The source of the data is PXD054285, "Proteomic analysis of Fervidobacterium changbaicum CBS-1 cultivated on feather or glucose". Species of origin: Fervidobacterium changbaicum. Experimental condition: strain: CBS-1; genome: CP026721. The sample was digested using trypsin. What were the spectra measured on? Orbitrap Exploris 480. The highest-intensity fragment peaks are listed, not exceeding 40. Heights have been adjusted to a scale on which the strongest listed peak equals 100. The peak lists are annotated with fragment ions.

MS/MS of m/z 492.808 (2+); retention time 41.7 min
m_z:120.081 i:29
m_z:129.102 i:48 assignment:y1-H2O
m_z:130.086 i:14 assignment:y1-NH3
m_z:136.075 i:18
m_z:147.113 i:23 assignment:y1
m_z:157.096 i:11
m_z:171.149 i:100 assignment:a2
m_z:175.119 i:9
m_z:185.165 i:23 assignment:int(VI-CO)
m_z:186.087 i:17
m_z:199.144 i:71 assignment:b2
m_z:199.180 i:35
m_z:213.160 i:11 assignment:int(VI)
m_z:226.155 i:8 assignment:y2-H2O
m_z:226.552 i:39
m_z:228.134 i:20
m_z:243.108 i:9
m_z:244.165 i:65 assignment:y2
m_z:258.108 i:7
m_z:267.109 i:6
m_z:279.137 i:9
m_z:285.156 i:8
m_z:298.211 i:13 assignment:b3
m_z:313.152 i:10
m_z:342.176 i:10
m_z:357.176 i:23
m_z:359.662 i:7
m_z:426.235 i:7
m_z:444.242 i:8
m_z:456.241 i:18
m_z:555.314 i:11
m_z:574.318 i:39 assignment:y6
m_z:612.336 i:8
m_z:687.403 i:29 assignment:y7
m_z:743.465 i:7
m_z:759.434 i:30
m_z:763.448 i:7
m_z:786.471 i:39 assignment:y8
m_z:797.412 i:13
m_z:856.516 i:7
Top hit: VVVISGSVPK
Reliability: 99%
Modifications: none
Molecular formula: C45H81N11O13
Matched intensity: 56%
Cleavages seen: 5 of 9
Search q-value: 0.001
Measured neutral mass: 983.601 Da
Order taken from the database: S5-V8